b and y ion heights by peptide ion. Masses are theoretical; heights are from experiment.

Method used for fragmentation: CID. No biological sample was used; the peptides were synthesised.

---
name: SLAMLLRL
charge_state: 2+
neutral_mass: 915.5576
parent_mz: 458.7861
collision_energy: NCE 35
peaks:
  - {mz: 785.470, intensity: 48, label: "b7"}
  - {mz: 716.449, intensity: 96, label: "y6"}
  - {mz: 645.412, intensity: 32, label: "y5"}
  - {mz: 629.369, intensity: 12, label: "b6"}
  - {mz: 516.285, intensity: 24, label: "b5"}
  - {mz: 514.371, intensity: 35, label: "y4"}
  - {mz: 415.270, intensity: 10, label: "y7^2"}
  - {mz: 403.201, intensity: 24, label: "b4"}
  - {mz: 401.287, intensity: 43, label: "y3"}
  - {mz: 393.239, intensity: 100, label: "b7^2"}
  - {mz: 358.728, intensity: 14, label: "y6^2"}
  - {mz: 288.203, intensity: 25, label: "y2"}
  - {mz: 272.160, intensity: 22, label: "b3"}
  - {mz: 257.689, intensity: 2, label: "y4^2"}
  - {mz: 201.123, intensity: 41, label: "b2"}
  - {mz: 132.102, intensity: 3, label: "y1"}

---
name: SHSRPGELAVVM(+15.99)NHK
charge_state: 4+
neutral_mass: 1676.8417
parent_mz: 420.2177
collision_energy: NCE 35
peaks:
  - {mz: 935.469, intensity: 5, label: "b9"}
  - {mz: 864.432, intensity: 1, label: "b8"}
  - {mz: 814.424, intensity: 1, label: "y7"}
  - {mz: 743.387, intensity: 5, label: "y6"}
  - {mz: 697.846, intensity: 1, label: "b13^2"}
  - {mz: 644.318, intensity: 21, label: "y5"}
  - {mz: 640.824, intensity: 6, label: "b12^2"}
  - {mz: 622.306, intensity: 2, label: "b6"}
  - {mz: 605.816, intensity: 4, label: "y11^2"}
  - {mz: 567.307, intensity: 9, label: "b11^2"}
  - {mz: 565.284, intensity: 6, label: "b5"}
  - {mz: 557.290, intensity: 7, label: "y10^2"}
  - {mz: 545.250, intensity: 35, label: "y4"}
  - {mz: 530.944, intensity: 12, label: "y14^3"}
  - {mz: 528.779, intensity: 11, label: "y9^2"}
  - {mz: 517.773, intensity: 76, label: "b10^2"}
  - {mz: 511.253, intensity: 16, label: "b14^3"}
  - {mz: 485.258, intensity: 100, label: "y13^3"}
  - {mz: 468.231, intensity: 75, label: "b4"}
  - {mz: 465.566, intensity: 6, label: "b13^3"}
  - {mz: 464.258, intensity: 20, label: "y8^2"}
  - {mz: 456.247, intensity: 5, label: "y12^3"}
  - {mz: 432.720, intensity: 21, label: "b8^2"}
  - {mz: 427.552, intensity: 2, label: "b12^3"}
  - {mz: 407.716, intensity: 36, label: "y7^2"}
  - {mz: 404.213, intensity: 94, label: "y11^3"}
  - {mz: 398.215, intensity: 67, label: "y3"}
  - {mz: 378.540, intensity: 3, label: "b11^3"}
  - {mz: 376.178, intensity: 7, label: "b7^2"}
  - {mz: 372.197, intensity: 12, label: "y6^2"}
  - {mz: 352.855, intensity: 2, label: "y9^3"}
  - {mz: 345.517, intensity: 1, label: "b10^3"}
  - {mz: 322.663, intensity: 14, label: "y5^2"}
  - {mz: 312.130, intensity: 3, label: "b3"}
  - {mz: 309.841, intensity: 1, label: "y8^3"}
  - {mz: 284.172, intensity: 3, label: "y2"}
  - {mz: 283.146, intensity: 2, label: "b5^2"}
  - {mz: 273.129, intensity: 5, label: "y4^2"}
  - {mz: 272.146, intensity: 1, label: "y7^3"}
  - {mz: 234.619, intensity: 3, label: "b4^2"}
  - {mz: 225.098, intensity: 26, label: "b2"}
  - {mz: 215.444, intensity: 1, label: "y5^3"}
  - {mz: 208.107, intensity: 5, label: "b6^3"}
  - {mz: 199.611, intensity: 2, label: "y3^2"}
  - {mz: 156.749, intensity: 1, label: "b4^3"}
  - {mz: 147.113, intensity: 4, label: "y1"}

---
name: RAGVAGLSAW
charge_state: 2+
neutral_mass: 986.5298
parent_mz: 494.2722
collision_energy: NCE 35
peaks:
  - {mz: 783.447, intensity: 100, label: "b9"}
  - {mz: 712.410, intensity: 22, label: "b8"}
  - {mz: 625.378, intensity: 44, label: "b7"}
  - {mz: 604.309, intensity: 6, label: "y6"}
  - {mz: 533.272, intensity: 4, label: "y5"}
  - {mz: 512.294, intensity: 3, label: "b6"}
  - {mz: 476.250, intensity: 9, label: "y4"}
  - {mz: 455.272, intensity: 8, label: "b5"}
  - {mz: 392.227, intensity: 4, label: "b9^2"}
  - {mz: 384.235, intensity: 8, label: "b4"}
  - {mz: 363.166, intensity: 21, label: "y3"}
  - {mz: 356.709, intensity: 2, label: "b8^2"}
  - {mz: 313.193, intensity: 2, label: "b7^2"}
  - {mz: 276.134, intensity: 16, label: "y2"}
  - {mz: 205.097, intensity: 56, label: "y1"}

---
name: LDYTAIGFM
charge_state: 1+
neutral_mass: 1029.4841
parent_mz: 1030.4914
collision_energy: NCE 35
peaks:
  - {mz: 881.440, intensity: 100, label: "b8"}
  - {mz: 802.380, intensity: 4, label: "y7"}
  - {mz: 734.372, intensity: 19, label: "b7"}
  - {mz: 677.350, intensity: 51, label: "b6"}
  - {mz: 639.317, intensity: 4, label: "y6"}
  - {mz: 564.266, intensity: 27, label: "b5"}
  - {mz: 538.269, intensity: 6, label: "y5"}
  - {mz: 467.232, intensity: 6, label: "y4"}

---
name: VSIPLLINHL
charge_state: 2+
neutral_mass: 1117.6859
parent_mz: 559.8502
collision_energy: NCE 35
peaks:
  - {mz: 987.599, intensity: 8, label: "b9"}
  - {mz: 932.593, intensity: 6, label: "y8"}
  - {mz: 819.509, intensity: 100, label: "y7"}
  - {mz: 736.497, intensity: 2, label: "b7"}
  - {mz: 722.456, intensity: 2, label: "y6"}
  - {mz: 623.413, intensity: 3, label: "b6"}
  - {mz: 609.372, intensity: 5, label: "y5"}
  - {mz: 510.329, intensity: 5, label: "b5"}
  - {mz: 496.288, intensity: 9, label: "y4"}
  - {mz: 494.303, intensity: 43, label: "b9^2"}
  - {mz: 466.800, intensity: 29, label: "y8^2"}
  - {mz: 410.258, intensity: 32, label: "y7^2"}
  - {mz: 397.245, intensity: 2, label: "b4"}
  - {mz: 383.204, intensity: 5, label: "y3"}
  - {mz: 300.192, intensity: 5, label: "b3"}
  - {mz: 269.161, intensity: 1, label: "y2"}
  - {mz: 187.108, intensity: 2, label: "b2"}